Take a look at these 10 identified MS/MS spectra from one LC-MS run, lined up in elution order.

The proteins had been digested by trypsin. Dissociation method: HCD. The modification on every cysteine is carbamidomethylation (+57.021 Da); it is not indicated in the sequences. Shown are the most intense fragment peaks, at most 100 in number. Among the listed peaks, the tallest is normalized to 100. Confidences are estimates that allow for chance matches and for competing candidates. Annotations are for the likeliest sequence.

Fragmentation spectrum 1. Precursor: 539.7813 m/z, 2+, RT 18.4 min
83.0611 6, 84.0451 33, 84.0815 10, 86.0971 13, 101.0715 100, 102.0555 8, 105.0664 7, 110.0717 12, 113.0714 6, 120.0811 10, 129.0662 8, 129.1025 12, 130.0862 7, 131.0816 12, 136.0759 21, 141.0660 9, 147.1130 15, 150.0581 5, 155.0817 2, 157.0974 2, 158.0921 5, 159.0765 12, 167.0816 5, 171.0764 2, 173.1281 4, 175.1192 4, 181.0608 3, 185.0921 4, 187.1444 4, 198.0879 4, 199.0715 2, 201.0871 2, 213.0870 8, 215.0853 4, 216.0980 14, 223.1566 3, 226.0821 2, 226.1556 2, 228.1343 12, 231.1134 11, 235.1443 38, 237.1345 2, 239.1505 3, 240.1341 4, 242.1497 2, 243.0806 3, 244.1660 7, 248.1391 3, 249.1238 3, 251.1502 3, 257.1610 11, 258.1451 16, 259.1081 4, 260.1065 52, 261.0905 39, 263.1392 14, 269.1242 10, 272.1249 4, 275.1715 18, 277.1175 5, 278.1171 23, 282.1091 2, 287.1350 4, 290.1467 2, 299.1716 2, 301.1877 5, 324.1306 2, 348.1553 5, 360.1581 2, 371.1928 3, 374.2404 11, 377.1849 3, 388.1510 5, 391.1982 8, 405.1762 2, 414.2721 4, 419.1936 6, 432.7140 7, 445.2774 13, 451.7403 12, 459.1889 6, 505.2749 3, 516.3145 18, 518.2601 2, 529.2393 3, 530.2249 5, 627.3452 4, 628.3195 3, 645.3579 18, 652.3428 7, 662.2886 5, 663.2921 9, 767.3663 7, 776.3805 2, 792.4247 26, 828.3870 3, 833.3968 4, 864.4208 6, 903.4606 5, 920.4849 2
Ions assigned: 101.0715 = imm Q; 84.0451 = imm E-H2O; 792.4247 = y7; 516.3145 = y5; 645.3579 = y6; 275.1715 = y2; 258.1451 = y2-NH3; 147.1130 = y1; 445.2774 = y4; 159.0765 = b2; 129.1025 = y1-H2O; 131.0816 = a2; 451.7403 = y8-H2O(2+); 374.2404 = y3; 257.1610 = y2-H2O; 84.0815 = imm K-NH3; 120.0811 = imm F; 269.1242 = b3-H2O; 141.0660 = b2-H2O; 102.0555 = imm E; 130.0862 = y1-NH3; 419.1936 = int. FEAA; 348.1553 = int. FEA; 903.4606 = y8-NH3; 272.1249 = int. EAA; 287.1350 = b3; 627.3452 = y6-H2O; 371.1928 = int. EAAV; 920.4849 = y8; 242.1497 = int. AAV; 405.1762 = int. QFE; 299.1716 = int. AVQ
Assignment: ASQFEAAVQK
Reliability: high
Next best: n/a
Calculated monoisotopic mass: 1077.5455 Da; Share of listed intensity explained: 46%; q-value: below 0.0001; Residues the ladder does not order: A1-S2
Likely co-fragmented peptide: GASPDFTQTR [z=2] - 129.0662 = b2; 175.1192 = y1; 216.0980 = b3; 505.2749 = y4; 652.3428 = y5; 767.3663 = y6; 864.4208 = y7

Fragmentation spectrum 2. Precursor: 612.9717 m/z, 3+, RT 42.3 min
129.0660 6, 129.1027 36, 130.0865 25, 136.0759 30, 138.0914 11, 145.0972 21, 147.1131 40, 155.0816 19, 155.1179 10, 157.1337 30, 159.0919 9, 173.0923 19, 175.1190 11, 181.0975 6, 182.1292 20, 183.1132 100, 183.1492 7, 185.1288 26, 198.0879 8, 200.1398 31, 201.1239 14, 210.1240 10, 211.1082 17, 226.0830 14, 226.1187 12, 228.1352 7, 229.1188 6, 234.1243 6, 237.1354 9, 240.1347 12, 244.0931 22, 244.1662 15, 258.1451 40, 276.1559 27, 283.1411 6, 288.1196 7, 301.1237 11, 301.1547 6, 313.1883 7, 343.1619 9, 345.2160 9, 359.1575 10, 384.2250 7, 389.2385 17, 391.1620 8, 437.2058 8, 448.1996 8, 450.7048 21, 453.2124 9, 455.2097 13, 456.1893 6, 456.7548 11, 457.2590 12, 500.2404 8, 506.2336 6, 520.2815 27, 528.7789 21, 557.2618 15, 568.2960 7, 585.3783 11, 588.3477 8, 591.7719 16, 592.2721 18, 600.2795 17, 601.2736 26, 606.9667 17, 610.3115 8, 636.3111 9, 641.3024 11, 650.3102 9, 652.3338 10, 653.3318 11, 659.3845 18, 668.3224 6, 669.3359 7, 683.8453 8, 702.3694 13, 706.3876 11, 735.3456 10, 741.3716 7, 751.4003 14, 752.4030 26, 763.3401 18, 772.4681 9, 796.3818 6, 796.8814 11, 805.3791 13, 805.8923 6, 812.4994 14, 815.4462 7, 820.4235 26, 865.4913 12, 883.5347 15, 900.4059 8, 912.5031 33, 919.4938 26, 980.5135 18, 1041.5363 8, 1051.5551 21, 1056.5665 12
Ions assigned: 147.1131 = y1; 258.1451 = y2-H2O; 129.1027 = y1-H2O; 200.1398 = a2; 136.0759 = imm Y; 520.2815 = y4; 276.1559 = y2; 820.4235 = y7; 919.4938 = y8; 130.0865 = y1-NH3; 528.7789 = y9(2+); 450.7048 = b7-H2O(2+); 763.3401 = b6-H2O; 389.2385 = y3; 600.2795 = b5-H2O; 211.1082 = b2-NH3; 606.9667 = precursor-H2O(3+); 557.2618 = b9-H2O(2+); 796.8814 = y13-NH3(2+); 706.3876 = y6; 210.1240 = b2-H2O; 343.1619 = int. VEN; 453.2124 = b4-H2O; 650.3102 = b11-H2O(2+); 683.8453 = y11(2+); 391.1620 = int. ENF; 900.4059 = b7-H2O; 500.2404 = b8-H2O(2+); 610.3115 = y10(2+); 448.1996 = int. FYH; 228.1352 = b2; 796.3818 = y13-H2O(2+)
Assignment: QVENFYHVNSVMIEK
Reliability: high
Next best: n/a
Calculated monoisotopic mass: 1835.8876 Da; Share of listed intensity explained: 38%; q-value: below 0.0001; Residues the ladder does not order: Q1-V2, E3-N4, S10-V11

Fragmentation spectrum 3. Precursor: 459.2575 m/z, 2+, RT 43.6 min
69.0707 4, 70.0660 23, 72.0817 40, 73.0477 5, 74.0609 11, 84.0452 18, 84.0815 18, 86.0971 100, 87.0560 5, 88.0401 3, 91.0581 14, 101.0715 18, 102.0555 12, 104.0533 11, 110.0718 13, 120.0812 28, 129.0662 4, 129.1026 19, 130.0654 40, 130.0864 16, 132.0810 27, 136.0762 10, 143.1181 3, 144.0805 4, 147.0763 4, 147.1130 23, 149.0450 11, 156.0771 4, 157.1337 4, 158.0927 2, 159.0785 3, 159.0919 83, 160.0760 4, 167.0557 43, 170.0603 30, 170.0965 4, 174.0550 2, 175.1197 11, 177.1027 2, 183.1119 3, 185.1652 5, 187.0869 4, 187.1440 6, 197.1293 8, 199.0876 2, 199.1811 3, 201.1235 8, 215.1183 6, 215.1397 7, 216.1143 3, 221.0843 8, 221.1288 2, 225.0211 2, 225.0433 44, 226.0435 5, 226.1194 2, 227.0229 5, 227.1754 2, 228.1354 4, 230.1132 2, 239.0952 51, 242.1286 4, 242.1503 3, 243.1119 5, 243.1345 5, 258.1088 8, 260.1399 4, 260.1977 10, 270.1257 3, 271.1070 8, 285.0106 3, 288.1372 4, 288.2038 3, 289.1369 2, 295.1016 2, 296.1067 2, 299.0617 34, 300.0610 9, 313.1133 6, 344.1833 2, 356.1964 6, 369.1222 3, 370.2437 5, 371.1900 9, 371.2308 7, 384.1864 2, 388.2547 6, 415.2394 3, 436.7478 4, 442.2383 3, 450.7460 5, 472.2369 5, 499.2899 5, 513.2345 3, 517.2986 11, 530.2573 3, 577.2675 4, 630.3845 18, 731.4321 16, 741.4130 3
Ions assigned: 86.0971 = imm L/I; 159.0919 = imm W; 147.1130 = y1; 129.1026 = y1-H2O; 84.0815 = imm K-NH3; 84.0452 = imm E-H2O; 630.3845 = y5; 101.0715 = imm Q; 130.0864 = y1-NH3; 731.4321 = y6; 102.0555 = imm E; 517.2986 = y4; 74.0609 = imm T; 260.1977 = y2; 371.2308 = y3-NH3; 388.2547 = y3; 450.7460 = precursor-NH3(2+); 499.2899 = y4-H2O; 370.2437 = y3-H2O; 260.1399 = a2; 288.1372 = b2; 530.2573 = b4; 270.1257 = b2-H2O; 344.1833 = int. TLE
Assignment: WTLEQLK
Reliability: high
Next best: n/a
Calculated monoisotopic mass: 916.5018 Da; Share of listed intensity explained: 38%; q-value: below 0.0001; Residues the ladder does not order: none

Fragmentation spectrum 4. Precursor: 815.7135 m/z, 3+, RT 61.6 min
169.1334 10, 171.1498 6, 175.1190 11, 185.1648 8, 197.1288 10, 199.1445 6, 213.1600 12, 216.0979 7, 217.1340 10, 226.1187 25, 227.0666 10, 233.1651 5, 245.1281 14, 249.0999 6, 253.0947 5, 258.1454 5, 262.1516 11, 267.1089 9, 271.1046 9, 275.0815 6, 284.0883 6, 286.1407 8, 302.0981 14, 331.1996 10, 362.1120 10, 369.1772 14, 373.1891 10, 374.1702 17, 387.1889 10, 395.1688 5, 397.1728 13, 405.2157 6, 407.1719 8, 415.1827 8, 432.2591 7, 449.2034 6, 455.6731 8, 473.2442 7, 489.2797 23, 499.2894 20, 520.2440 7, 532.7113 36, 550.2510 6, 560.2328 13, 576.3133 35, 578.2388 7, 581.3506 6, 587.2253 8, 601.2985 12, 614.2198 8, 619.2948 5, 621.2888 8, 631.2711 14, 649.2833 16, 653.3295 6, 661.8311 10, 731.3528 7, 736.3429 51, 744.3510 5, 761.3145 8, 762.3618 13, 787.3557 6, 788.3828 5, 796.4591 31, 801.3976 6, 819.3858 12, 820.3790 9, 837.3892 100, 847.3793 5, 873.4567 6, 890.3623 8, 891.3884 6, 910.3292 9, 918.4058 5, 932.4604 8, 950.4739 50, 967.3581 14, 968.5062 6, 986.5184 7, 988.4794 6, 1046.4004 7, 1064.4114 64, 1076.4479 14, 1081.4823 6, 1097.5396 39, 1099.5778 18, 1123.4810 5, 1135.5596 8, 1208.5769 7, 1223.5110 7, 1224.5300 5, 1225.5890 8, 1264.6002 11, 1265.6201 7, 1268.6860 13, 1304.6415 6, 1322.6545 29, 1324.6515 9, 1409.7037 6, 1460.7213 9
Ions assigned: 837.3892 = y8; 736.3429 = y7; 950.4739 = y9; 1097.5396 = y10; 576.3133 = y6; 1322.6545 = y12; 226.1187 = int. PQ; 489.2797 = y5; 649.2833 = b6; 302.0981 = b3; 245.1281 = y2-NH3; 631.2711 = b6-H2O; 397.1728 = b4-H2O; 762.3618 = b7; 560.2328 = b5-H2O; 819.3858 = b8; 262.1516 = y2; 175.1190 = y1; 227.0666 = b2-H2O; 387.1889 = a4; 373.1891 = int. PQF; 661.8311 = y12(2+); 362.1120 = int. GGCS; 621.2888 = a6; 1225.5890 = y11; 415.1827 = b4; 286.1407 = int. DGL; 932.4604 = y9-H2O; 432.2591 = y4; 1208.5769 = y11-NH3; 578.2388 = b5; 550.2510 = a5; 405.2157 = int. GLYA; 284.0883 = b3-H2O; 1409.7037 = y13; 275.0815 = int. GGC; 449.2034 = int. DGLY; 1304.6415 = y12-H2O; 1123.4810 = b11; 258.1454 = int. GIS; 744.3510 = b7-H2O
Assignment: EDGLYAIGGCSPQFLTCSGGISR
Reliability: high
Next best: n/a
Calculated monoisotopic mass: 2444.1100 Da; Share of listed intensity explained: 52%; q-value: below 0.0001; Residues the ladder does not order: E1-G3, G9-C10, G20-I21

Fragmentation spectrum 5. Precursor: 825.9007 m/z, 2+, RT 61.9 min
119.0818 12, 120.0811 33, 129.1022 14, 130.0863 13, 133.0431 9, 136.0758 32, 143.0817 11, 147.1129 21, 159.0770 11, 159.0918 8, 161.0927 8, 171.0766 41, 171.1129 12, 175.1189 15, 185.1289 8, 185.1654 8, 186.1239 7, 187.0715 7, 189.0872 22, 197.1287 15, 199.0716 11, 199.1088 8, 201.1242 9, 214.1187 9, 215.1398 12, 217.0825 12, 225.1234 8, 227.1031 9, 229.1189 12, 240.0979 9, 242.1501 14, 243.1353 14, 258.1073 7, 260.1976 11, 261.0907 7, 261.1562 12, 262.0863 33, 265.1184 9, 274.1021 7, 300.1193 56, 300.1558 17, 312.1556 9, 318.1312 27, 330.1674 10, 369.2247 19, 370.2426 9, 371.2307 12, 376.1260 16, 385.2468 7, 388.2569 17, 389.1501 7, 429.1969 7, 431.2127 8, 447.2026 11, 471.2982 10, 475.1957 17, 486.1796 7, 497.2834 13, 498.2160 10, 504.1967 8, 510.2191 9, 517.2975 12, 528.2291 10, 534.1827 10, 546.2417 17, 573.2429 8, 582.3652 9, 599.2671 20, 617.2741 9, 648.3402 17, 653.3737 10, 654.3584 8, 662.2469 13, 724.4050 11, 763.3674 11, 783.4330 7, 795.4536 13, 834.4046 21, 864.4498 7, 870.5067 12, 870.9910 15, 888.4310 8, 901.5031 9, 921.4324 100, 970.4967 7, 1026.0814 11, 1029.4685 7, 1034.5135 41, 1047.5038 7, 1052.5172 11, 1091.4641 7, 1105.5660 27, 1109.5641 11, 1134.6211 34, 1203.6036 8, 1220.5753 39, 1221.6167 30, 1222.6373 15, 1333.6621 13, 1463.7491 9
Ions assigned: 921.4324 = y8; 300.1193 = b3-H2O; 171.0766 = b2-H2O; 1034.5135 = y9; 1220.5753 = y11; 1105.5660 = y10; 318.1312 = b3; 189.0872 = b2; 147.1129 = y1; 834.4046 = y7; 599.2671 = b6-H2O; 300.1558 = int. LDA; 546.2417 = b5; 648.3402 = y5; 388.2569 = y3; 129.1022 = y1-H2O; 1333.6621 = y12; 130.0863 = y1-NH3; 517.2975 = y4; 371.2307 = y3-NH3; 763.3674 = y6; 260.1976 = y2; 528.2291 = b5-H2O; 330.1674 = int. SEL; 370.2426 = y3-H2O; 312.1556 = int. SEL-H2O; 617.2741 = b6; 888.4310 = b9; 161.0927 = a2; 431.2127 = b4; 274.1021 = int. SAD; 389.1501 = int. MEQ; 429.1969 = int. ELDA
Assignment: TSELDAISADMEQIK
Reliability: high
Next best: n/a
Calculated monoisotopic mass: 1649.7818 Da; Share of listed intensity explained: 45%; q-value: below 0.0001; Residues the ladder does not order: T1-S2
Likely co-fragmented peptide: TCNVLVALEQQSPEIAAGVHVNK [z=3] - 261.1562 = y2; 262.0863 = b2; 376.1260 = b3; 475.1957 = b4; 497.2834 = y4; 653.3737 = y6; 795.4536 = y8; 1134.6211 = y11

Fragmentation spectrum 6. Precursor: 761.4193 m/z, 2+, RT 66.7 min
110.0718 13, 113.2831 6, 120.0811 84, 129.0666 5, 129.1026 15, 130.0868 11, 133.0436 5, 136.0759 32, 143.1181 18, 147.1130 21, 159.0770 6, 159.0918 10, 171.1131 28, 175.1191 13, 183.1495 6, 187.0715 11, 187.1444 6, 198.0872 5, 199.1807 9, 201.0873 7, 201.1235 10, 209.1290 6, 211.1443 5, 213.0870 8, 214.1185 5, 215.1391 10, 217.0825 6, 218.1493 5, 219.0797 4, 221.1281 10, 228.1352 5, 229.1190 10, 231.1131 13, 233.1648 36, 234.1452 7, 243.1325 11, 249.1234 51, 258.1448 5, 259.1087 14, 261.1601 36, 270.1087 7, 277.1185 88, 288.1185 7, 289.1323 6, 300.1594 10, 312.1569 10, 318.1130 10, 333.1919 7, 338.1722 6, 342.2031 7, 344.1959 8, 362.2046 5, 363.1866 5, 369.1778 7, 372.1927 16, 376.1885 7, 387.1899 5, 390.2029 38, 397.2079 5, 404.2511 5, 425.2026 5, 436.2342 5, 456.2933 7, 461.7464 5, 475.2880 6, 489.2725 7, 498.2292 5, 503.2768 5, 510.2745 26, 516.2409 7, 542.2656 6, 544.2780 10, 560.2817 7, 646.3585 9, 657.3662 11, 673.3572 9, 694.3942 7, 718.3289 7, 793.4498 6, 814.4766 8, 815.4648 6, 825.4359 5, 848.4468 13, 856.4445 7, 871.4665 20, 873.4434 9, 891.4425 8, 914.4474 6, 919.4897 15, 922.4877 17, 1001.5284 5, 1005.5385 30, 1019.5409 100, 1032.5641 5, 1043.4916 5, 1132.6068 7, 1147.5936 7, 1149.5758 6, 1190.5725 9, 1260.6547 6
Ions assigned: 1019.5409 = y9; 277.1185 = b2; 120.0811 = imm F; 249.1234 = a2; 390.2029 = b3; 233.1648 = int. FL-CO; 261.1601 = int. FL; 510.2745 = y9(2+); 147.1130 = y1; 922.4877 = y8; 372.1927 = b3-H2O; 129.1026 = y1-H2O; 259.1087 = b2-H2O; 130.0868 = y1-NH3; 544.2780 = int. PPTTF; 201.1235 = int. IS; 183.1495 = int. LP-CO; 217.0825 = int. SE; 1001.5284 = y9-H2O; 211.1443 = int. LP; 258.1448 = y2-H2O; 397.2079 = int. PPTT; 363.1866 = y3; 825.4359 = y7; 362.2046 = a3; 461.7464 = y8(2+)
Assignment: EFLLPPTTFISEK
Reliability: high
Next best: n/a
Calculated monoisotopic mass: 1520.8126 Da; Share of listed intensity explained: 49%; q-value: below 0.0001; Residues the ladder does not order: E1-F2, T7-I10, S11-E12
Likely co-fragmented peptide: VAESMPDVTFIWK [z=2] - 171.1131 = b2; 333.1919 = y2; 387.1899 = b4; 694.3942 = y5; 1005.5385 = y8; 1190.5725 = b11

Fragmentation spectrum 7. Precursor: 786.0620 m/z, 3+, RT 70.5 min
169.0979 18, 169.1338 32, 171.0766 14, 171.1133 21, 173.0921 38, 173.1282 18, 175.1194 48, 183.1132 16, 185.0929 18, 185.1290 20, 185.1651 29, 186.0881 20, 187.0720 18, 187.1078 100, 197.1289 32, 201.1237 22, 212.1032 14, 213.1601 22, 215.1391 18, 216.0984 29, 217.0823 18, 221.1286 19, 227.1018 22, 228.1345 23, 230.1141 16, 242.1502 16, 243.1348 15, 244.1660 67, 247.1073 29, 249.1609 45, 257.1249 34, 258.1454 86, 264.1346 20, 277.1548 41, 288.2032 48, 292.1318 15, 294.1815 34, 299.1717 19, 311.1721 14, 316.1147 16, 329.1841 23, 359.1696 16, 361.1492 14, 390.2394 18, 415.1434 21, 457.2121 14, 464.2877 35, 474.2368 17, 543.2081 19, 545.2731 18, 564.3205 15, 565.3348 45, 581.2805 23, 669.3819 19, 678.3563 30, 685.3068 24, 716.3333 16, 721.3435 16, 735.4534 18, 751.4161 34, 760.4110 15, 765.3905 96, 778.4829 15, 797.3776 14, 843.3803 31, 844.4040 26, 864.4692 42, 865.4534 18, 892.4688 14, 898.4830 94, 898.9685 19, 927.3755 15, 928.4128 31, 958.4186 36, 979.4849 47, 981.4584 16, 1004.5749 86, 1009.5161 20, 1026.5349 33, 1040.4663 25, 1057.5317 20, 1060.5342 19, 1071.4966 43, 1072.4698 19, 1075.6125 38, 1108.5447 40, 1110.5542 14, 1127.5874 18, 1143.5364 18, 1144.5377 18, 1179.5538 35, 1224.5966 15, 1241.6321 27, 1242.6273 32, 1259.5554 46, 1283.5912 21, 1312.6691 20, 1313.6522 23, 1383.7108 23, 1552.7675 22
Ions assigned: 765.3905 = y6; 175.1194 = y1; 288.2032 = y2; 979.4849 = y8; 249.1609 = a2; 277.1548 = b2; 678.3563 = y5; 581.2805 = y10-H2O(2+); 1060.5342 = b10-H2O; 390.2394 = b3; 316.1147 = int. AED; 564.3205 = y4; 797.3776 = y15-NH3(2+)
Assignment: YIILENTSGSVAEDVSNFEIR
Reliability: high
Next best: n/a
Calculated monoisotopic mass: 2355.1594 Da; Share of listed intensity explained: 17%; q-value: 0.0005; Residues the ladder does not order: Y1-I2, L4-E13, D14-V15, F18-E19
Likely co-fragmented peptide: SVAANTQFWTGLFK [z=2] - 187.1078 = b2; 258.1454 = b3; 294.1815 = y2; 329.1841 = b4; 464.2877 = y4; 565.3348 = y5; 751.4161 = y6; 898.4830 = y7; 1127.5874 = y9; 1241.6321 = y10; 1312.6691 = y11; 1383.7108 = y12

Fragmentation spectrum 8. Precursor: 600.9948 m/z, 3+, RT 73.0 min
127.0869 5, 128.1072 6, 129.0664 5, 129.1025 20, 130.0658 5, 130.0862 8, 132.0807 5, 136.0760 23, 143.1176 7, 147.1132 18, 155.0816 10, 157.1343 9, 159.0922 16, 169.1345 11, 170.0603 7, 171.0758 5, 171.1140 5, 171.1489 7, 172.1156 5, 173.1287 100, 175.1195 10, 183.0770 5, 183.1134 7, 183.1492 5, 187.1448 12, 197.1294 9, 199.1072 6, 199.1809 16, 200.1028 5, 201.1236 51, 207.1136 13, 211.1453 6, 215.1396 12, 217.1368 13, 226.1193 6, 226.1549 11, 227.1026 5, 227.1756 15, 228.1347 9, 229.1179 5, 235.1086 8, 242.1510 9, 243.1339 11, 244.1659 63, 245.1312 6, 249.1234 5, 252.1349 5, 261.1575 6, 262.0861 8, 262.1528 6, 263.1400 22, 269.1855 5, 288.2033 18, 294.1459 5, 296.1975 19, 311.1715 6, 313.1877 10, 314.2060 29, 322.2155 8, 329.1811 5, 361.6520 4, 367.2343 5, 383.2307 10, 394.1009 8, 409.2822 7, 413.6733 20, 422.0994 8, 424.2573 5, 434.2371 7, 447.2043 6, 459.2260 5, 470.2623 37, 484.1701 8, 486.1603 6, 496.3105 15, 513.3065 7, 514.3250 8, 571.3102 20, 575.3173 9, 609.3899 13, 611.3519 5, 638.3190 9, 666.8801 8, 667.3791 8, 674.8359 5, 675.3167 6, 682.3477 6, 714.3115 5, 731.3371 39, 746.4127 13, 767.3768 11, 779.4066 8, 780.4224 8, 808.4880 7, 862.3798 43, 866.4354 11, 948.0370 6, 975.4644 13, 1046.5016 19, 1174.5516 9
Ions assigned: 173.1287 = a2; 244.1659 = y2; 201.1236 = b2; 862.3798 = y7; 731.3371 = y6; 470.2623 = y4; 314.2060 = b3; 571.3102 = y5; 129.1025 = y1-H2O; 296.1975 = b3-H2O; 1046.5016 = y9; 147.1132 = y1; 199.1809 = int. LL-CO; 496.3105 = b5-H2O; 227.1756 = int. LL; 975.4644 = y8; 217.1368 = int. LM-CO; 609.3899 = b6-H2O; 226.1549 = y2-H2O; 313.1877 = int. IQA; 1174.5516 = y10; 242.1510 = int. IQ; 514.3250 = b5; 262.0861 = int. CT; 130.0862 = y1-NH3; 808.4880 = b8-H2O; 409.2822 = b4-H2O; 183.1134 = b2-H2O; 311.1715 = int. SIQ-H2O; 245.1312 = int. LM; 199.1072 = int. TP; 714.3115 = y6-NH3; 227.1026 = int. PE; 329.1811 = int. SIQ; 200.1028 = int. QA; 171.1140 = int. TP-CO
Assignment: TVLLSIQALMCTPEPK
Reliability: high
Next best: n/a
Calculated monoisotopic mass: 1799.9525 Da; Share of listed intensity explained: 56%; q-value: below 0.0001; Residues the ladder does not order: T1-V2, L4-S5, P13-E14

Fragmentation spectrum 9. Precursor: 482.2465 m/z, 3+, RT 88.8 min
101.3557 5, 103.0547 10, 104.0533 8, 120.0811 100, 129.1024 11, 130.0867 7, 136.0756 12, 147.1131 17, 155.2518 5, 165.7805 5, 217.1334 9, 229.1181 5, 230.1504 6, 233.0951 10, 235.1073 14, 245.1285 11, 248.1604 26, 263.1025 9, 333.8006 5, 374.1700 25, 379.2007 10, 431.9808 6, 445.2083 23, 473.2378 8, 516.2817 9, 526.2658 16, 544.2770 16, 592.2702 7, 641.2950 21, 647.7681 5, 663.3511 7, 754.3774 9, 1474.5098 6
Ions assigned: 120.0811 = imm F; 248.1604 = y2; 374.1700 = int. PFE; 445.2083 = int. PFEA; 641.2950 = y5; 147.1131 = y1; 526.2658 = y4; 544.2770 = b5; 235.1073 = int. DF-CO; 245.1285 = int. PF; 129.1024 = y1-H2O; 233.0951 = int. MT; 379.2007 = y3; 263.1025 = int. DF; 217.1334 = int. PF-CO; 516.2817 = a5; 754.3774 = y6; 473.2378 = b4; 104.0533 = imm M; 130.0867 = y1-NH3; 230.1504 = y2-H2O; 229.1181 = int. LD
Assignment: VPFEAFLDFMTK
Reliability: high
Next best: n/a
Calculated monoisotopic mass: 1443.7108 Da; Share of listed intensity explained: 83%; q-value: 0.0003; Residues the ladder does not order: V1-E4

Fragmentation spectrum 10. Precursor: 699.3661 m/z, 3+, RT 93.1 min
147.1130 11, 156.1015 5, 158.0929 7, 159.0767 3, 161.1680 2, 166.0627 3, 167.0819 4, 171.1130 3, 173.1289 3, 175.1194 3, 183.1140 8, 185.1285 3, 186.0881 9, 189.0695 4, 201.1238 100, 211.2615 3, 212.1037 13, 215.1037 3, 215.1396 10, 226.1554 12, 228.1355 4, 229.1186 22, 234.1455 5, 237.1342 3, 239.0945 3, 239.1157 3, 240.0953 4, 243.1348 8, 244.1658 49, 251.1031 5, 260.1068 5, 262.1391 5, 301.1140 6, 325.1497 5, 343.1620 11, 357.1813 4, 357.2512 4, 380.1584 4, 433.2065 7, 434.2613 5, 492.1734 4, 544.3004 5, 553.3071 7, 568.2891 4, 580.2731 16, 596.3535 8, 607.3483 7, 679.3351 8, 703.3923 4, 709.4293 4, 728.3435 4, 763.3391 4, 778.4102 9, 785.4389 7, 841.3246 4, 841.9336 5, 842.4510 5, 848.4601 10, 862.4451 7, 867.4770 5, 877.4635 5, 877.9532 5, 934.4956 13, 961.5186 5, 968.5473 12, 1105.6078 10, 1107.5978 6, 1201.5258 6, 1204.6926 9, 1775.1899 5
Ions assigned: 201.1238 = a2; 244.1658 = y2; 229.1186 = b2; 968.5473 = y8; 226.1554 = y2-H2O; 343.1620 = b3; 147.1130 = y1; 1105.6078 = y9; 215.1396 = int. TI; 186.0881 = int. NA; 607.3483 = y5; 158.0929 = int. NA-CO; 553.3071 = y9(2+); 301.1140 = int. NAD; 877.4635 = y15(2+); 544.3004 = y9-H2O(2+); 325.1497 = b3-H2O; 251.1031 = int. SY; 357.2512 = y3; 228.1355 = int. LN; 239.1157 = int. HT; 237.1342 = int. VH
Assignment: DLNADYTVVHTIFSYLPK
Reliability: high
Next best: n/a
Calculated monoisotopic mass: 2095.0626 Da; Share of listed intensity explained: 54%; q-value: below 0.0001; Residues the ladder does not order: D1-L2, A4-V9, T11-F13, S14-Y15